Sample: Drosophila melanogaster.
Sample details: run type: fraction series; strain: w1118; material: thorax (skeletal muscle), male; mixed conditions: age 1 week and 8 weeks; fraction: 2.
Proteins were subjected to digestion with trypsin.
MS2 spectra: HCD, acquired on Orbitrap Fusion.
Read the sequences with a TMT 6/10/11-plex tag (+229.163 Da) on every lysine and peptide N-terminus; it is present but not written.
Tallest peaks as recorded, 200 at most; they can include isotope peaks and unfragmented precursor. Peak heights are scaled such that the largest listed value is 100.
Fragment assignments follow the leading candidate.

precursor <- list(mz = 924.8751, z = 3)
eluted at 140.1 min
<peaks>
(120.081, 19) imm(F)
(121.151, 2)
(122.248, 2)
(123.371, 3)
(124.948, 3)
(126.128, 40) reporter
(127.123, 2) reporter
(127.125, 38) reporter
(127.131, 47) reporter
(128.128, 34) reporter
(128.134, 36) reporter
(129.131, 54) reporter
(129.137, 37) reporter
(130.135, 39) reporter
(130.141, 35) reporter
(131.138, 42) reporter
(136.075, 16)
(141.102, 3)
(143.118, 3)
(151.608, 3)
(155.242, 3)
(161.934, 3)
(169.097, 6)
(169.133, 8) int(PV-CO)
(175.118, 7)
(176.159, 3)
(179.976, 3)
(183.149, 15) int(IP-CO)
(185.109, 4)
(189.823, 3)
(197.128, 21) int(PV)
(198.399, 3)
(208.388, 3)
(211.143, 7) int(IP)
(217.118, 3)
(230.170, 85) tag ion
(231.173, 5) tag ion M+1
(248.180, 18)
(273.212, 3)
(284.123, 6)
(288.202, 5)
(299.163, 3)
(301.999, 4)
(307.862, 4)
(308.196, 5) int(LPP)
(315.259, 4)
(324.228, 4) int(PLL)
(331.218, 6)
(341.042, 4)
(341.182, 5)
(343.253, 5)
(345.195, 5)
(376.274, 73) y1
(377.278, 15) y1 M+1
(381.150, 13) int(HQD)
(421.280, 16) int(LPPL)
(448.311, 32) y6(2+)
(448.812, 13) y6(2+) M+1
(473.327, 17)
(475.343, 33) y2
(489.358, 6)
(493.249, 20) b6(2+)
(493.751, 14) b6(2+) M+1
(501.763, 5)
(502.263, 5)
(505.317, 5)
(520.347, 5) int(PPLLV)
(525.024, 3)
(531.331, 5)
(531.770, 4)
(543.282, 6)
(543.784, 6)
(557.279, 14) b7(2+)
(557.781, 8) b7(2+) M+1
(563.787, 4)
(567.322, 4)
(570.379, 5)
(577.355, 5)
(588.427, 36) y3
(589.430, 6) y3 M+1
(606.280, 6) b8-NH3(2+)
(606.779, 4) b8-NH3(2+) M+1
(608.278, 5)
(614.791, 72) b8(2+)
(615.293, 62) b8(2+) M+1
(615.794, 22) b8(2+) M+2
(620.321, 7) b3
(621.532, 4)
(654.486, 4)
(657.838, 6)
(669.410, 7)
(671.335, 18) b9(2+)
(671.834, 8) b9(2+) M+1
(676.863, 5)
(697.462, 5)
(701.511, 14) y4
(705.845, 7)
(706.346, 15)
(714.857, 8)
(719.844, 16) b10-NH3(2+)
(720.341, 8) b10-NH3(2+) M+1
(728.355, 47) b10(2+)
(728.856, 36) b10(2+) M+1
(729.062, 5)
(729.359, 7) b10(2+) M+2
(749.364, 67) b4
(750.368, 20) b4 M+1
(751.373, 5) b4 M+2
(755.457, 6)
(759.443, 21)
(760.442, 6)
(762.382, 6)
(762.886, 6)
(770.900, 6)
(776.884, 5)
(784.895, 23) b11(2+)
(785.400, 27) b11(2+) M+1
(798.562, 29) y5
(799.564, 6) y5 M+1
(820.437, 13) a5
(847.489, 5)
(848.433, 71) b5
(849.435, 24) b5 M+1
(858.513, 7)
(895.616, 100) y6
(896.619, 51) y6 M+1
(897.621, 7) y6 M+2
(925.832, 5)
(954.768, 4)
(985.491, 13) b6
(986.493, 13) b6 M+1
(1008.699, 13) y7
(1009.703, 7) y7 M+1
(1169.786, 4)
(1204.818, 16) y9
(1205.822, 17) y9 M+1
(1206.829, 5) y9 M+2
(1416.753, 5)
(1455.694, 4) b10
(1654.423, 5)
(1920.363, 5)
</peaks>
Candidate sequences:
  NFEEVHQDLNIPVLPPLLVK	0.99
Monoisotopic mass: 2771.5991 Da; Explained intensity: 82%; Measured neutral mass: 2771.603 Da; Residues whose order the peaks leave open: N1-E3, P12-V13